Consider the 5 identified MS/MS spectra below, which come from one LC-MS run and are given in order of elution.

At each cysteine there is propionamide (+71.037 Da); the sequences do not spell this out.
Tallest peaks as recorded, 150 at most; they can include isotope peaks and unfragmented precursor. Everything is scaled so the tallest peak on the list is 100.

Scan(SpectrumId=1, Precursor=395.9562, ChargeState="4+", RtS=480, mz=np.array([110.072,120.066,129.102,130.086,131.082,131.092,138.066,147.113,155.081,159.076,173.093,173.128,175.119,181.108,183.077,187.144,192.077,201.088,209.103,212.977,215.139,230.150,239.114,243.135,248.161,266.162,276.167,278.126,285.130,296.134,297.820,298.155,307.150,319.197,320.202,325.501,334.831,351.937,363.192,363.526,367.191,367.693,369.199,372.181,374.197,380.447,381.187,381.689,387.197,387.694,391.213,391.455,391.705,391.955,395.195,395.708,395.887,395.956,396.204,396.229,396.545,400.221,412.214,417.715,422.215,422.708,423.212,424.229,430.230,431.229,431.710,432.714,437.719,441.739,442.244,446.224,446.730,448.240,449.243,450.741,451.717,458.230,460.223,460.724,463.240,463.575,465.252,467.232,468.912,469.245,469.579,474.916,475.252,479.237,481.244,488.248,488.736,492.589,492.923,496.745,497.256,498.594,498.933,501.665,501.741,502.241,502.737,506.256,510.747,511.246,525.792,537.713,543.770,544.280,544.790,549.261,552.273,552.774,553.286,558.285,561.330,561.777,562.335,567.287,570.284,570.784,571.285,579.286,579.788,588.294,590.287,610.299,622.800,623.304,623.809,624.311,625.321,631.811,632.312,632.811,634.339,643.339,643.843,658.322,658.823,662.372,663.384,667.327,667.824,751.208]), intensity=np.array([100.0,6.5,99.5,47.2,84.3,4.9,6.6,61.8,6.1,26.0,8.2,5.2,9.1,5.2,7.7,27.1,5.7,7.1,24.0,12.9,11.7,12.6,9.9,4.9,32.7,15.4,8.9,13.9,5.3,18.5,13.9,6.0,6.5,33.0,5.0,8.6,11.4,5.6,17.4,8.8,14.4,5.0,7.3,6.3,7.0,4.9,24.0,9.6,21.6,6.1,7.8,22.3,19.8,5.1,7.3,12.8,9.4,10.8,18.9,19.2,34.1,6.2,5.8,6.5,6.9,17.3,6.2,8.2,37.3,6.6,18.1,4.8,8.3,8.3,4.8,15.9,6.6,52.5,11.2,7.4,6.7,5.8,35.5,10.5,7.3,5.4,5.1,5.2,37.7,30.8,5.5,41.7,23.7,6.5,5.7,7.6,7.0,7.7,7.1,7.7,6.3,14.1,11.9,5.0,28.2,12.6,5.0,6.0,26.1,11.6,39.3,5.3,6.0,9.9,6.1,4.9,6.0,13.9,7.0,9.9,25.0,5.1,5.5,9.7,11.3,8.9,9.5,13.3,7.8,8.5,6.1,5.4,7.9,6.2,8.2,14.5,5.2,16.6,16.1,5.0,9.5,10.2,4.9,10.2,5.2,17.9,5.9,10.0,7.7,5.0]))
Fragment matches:
- 110.072: Imm-H
- 129.102: y1-H2O
- 130.086: y1-NH3
- 131.082: a2
- 147.113: y1
- 155.081: AT-H2O internal
- 159.076: b2
- 173.093: AT internal
- 181.108: AH-CO internal
- 183.077: EA-H2O internal
- 187.144: TL-CO internal
- 201.088: EA internal
- 209.103: AH internal
- 215.139: TL internal
- 230.150: y2-H2O
- 239.114: TH internal
- 243.135: LE internal
- 248.161: y2
- 266.162: HK internal
- 278.126: b3-H2O
- 296.134: b3
- 307.150: b8+++
- 319.197: y3
- 320.202: y3 13C
- 374.197: y13++++
- 391.213: y7-H2O++
- 391.455: parent-H2O++++
- 391.705: parent-NH3++++
- 391.955: parent-NH3++++ 13C
- 395.956: parent++++
- 396.204: parent++++ 13C
- 400.221: y7++
- 424.229: b4
- 430.230: y4-H2O
- 441.739: y8-H2O++
- 442.244: y8-H2O++ 13C
- 448.240: y4
- 449.243: y4 13C
- 450.741: y8++
- 460.223: b8++
- 460.724: b8++ 13C
- 474.916: y12+++
- 475.252: y12+++ 13C
- 498.594: y13+++
- 498.933: y13+++ 13C
- 501.741: b9-H2O++
- 502.241: b9-H2O++ 13C
- 506.256: y9-H2O++
- 510.747: b9++
- 511.246: b9++ 13C
- 558.285: b10-H2O++
- 561.330: y5
- 562.335: y5 13C
- 567.287: b10++
- 570.284: y10-H2O++
- 570.784: y10-H2O++ 13C
- 571.285: y10-H2O++ 13C2
- 579.286: y10++
- 579.788: y10++ 13C
- 622.800: b11-H2O++
- 623.304: b11-H2O++ 13C
- 623.809: b11-H2O++ 13C2
- 631.811: b11++
- 632.312: b11++ 13C
- 632.811: b11++ 13C2
- 634.339: y11-H2O++
- 643.339: y11++
- 643.843: y11++ 13C
- 658.322: b12-H2O++
- 658.823: b12-H2O++ 13C
- 662.372: y6
- 667.327: b12++
- 667.824: b12++ 13C
Call: SAHKQETHTLEATK
Estimated confidence: 0.99

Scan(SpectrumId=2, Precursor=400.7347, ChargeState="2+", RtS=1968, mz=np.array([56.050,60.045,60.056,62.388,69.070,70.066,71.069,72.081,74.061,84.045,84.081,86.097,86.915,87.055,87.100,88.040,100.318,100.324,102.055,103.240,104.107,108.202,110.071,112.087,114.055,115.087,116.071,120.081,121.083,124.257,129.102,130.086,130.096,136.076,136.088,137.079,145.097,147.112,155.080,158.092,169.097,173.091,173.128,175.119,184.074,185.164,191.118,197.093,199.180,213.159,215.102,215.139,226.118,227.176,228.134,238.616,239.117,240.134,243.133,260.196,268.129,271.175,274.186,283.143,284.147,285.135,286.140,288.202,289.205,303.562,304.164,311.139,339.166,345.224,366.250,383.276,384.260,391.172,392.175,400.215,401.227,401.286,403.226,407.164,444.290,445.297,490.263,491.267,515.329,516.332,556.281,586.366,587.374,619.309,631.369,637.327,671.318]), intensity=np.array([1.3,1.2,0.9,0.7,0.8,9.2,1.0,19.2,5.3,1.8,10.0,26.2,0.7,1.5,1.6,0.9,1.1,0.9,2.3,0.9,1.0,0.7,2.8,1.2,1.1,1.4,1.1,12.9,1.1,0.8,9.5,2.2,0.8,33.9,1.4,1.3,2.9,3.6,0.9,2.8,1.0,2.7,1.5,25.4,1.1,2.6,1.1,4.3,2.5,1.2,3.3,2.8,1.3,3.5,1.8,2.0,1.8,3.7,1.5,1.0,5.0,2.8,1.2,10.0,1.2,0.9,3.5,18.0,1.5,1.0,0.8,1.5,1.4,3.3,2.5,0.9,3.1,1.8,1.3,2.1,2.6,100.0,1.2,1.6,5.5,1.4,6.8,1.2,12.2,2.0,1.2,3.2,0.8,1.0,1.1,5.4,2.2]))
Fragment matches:
- 72.081: Imm-V
- 74.061: Imm-T
- 112.087: Imm-R-NH3
- 114.055: b1
- 158.092: y1-NH3
- 175.119: y1
- 197.093: b2-H2O
- 215.102: b2
- 268.129: b3-H2O
- 274.186: y2
- 286.140: b3
- 339.166: b4-H2O
- 345.224: y3
- 444.290: y4
- 445.297: y4 13C
- 515.329: y5
- 516.332: y5 13C
- 586.366: y6
- 587.374: y6 13C
Call: (+42.01)-ATAAVAVR
Estimated confidence: 0.99

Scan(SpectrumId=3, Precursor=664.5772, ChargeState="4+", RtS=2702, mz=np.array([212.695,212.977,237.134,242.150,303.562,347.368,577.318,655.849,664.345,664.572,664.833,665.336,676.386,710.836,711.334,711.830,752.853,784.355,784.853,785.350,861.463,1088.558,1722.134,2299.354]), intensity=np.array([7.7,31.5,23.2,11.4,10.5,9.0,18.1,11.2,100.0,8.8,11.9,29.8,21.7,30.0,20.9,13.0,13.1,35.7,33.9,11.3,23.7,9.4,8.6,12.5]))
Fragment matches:
- 237.134: b2
- 242.150: IQ internal
- 577.318: y5
- 664.572: parent++++
- 676.386: y6
- 710.836: b12++
- 711.334: b12++ 13C
- 711.830: b12++ 13C2
- 784.355: b13++
- 784.853: b13++ 13C
- 785.350: b13++ 13C2
- 861.463: y8
Call: VHAIQCDVRDPDM(+15.99)VQNAVSETIK
Estimated confidence: 0.90

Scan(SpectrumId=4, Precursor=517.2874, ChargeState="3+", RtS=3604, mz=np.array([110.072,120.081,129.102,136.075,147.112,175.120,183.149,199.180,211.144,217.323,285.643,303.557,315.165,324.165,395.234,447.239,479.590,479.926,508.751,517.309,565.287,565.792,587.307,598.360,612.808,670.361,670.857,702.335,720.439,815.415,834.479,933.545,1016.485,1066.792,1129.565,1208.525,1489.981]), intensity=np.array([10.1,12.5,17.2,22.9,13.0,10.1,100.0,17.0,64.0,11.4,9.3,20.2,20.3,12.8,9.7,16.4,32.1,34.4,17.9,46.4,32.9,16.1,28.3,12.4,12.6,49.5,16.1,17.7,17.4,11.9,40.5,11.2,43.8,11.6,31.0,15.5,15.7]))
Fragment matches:
- 110.072: Imm-H
- 120.081: Imm-F
- 175.120: y1
- 183.149: a2
- 211.144: b2
- 285.643: y4-NH3++
- 315.165: LGGS internal
- 479.590: y13+++
- 479.926: y13+++ 13C
- 508.751: y9++
- 565.287: y10++
- 565.792: y10++ 13C
- 587.307: y4
- 670.361: y12++
- 670.857: y12++ 13C
- 702.335: y5
- 815.415: y6
- 1016.485: y9
- 1129.565: y10
Call: LPPLLGGSLDQHFR
Estimated confidence: 0.99

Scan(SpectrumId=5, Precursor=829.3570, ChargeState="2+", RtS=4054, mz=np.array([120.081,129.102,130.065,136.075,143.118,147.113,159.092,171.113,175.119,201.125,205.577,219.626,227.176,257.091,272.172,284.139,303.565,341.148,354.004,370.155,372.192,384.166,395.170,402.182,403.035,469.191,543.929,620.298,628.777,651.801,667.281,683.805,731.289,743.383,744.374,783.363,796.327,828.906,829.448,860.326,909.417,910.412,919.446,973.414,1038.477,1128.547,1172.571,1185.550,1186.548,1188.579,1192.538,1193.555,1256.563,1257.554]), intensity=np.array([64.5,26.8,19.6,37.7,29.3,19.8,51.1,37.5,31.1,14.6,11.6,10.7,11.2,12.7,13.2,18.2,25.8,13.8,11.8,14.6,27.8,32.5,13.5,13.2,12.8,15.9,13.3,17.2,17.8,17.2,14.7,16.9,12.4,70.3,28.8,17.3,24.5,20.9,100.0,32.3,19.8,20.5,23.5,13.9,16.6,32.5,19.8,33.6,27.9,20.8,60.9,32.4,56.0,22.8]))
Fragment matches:
- 120.081: Imm-F
- 159.092: Imm-W
- 175.119: y1
- 384.166: b3-H2O
- 402.182: b3
- 469.191: y3
- 628.777: y9++
- 683.805: y10-H2O++
- 731.289: y5
- 796.327: y6-CH4SO
- 860.326: y6
- 909.417: b7-H2O
- 910.412: b7-NH3
- 973.414: y7
- 1256.563: y9
Call: WSQPWLEFDM(+15.99)M(+15.99)R
Estimated confidence: 0.99

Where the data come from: The material is from Bos taurus. Recorded for this sample: strain: German Holstein; material: kidney cortex and medulla; medium: total mixed ration, 15% crude protein. Proteins were cut into peptides with trypsin. Acquired on Q Exactive HF.